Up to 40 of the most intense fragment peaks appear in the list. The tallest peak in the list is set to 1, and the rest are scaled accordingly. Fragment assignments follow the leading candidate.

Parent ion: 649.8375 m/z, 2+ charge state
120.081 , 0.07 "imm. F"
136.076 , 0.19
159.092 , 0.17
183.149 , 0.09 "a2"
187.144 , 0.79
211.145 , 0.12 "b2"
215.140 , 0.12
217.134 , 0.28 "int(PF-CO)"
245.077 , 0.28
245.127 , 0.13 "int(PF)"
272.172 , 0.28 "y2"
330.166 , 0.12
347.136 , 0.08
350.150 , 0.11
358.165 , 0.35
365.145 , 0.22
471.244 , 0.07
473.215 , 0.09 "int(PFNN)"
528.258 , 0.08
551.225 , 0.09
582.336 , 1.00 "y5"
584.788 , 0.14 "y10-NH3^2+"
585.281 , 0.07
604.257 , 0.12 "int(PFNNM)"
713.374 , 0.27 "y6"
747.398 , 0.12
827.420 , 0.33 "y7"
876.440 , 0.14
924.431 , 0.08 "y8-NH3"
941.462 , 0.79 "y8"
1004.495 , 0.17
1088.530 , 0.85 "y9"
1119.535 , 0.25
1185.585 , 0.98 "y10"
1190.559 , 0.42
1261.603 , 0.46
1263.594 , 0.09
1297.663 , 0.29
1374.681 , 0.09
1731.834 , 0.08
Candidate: IPFNNMPNVPR (confidence 0.99)
Modifications: none
Monoisotopic mass: 1297.6601 Da
Share of listed intensity explained: 54%
Bond coverage: 7 of 10
From protein: DnaJ homolog dnj-5 (LOC113502381, A0A7E5WG96)
Neutral mass: 1297.660 Da

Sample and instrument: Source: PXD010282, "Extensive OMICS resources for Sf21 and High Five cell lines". The study's record names Spodoptera frugiperda and Trichoplusia ni. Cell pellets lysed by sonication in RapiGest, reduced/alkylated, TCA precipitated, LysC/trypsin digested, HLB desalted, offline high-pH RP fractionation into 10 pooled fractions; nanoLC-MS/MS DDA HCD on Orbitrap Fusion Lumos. Sample details: strain: High Five; material: cells; extract: tryptic peptides, high pH reversed-phase prefractionated; method: MaxQuant Andromeda peak list, HCD FTMS. Enzyme: trypsin. These are deconvoluted peaks, so an ion of higher charge, the precursor included, can appear at its 1+ m/z.